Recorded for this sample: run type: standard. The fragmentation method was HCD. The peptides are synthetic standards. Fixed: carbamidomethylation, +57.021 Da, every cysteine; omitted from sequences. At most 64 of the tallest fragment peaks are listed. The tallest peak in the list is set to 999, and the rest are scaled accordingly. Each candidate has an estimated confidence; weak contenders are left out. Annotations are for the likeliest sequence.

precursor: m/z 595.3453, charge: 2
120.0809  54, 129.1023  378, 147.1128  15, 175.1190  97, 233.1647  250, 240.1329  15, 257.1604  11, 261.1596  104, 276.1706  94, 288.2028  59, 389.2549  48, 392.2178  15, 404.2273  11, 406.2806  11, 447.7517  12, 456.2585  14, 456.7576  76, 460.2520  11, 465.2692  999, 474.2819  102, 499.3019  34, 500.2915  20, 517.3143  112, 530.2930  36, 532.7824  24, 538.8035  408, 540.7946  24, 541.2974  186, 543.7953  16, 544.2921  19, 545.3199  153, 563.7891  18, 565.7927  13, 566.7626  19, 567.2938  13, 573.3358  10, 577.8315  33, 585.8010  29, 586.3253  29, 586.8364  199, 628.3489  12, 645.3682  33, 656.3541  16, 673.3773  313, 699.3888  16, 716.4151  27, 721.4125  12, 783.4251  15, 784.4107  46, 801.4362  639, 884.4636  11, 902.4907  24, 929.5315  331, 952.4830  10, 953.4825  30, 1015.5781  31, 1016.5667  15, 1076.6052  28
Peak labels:
ion	m/z
y7²⁺	465.2692
y6	801.4362
y8²⁺	538.8035
y7	929.5315
y5	673.3773
a2	233.1647
p-NH3²⁺	586.8364
y4	545.3199
b4	517.3143
b2	261.1596
y3	474.2819
y1	175.1190
int. FK	276.1706
y7-NH3²⁺	456.7576
y2	288.2028
imm. F	120.0809
b3	389.2549
y6-NH3	784.4107
y8-NH3²⁺	530.2930
b4-H2O	499.3019
b5	645.3682
b8	1015.5781
y8	1076.6052
b6	716.4151
b7	902.4907
b4-NH3	500.2915
y5-NH3	656.3541
b6-NH3	699.3888
int. KQQA	456.2585
b5-NH3	628.3489
int. FKQ	404.2273
int. KQ	257.1604
What it could be:
1. LFKQQAWLR - 0.99
Theoretical neutral mass: 1188.6768 Da
Matched intensity: 82%
Bonds covered: 8 of 8
Order taken from the database: none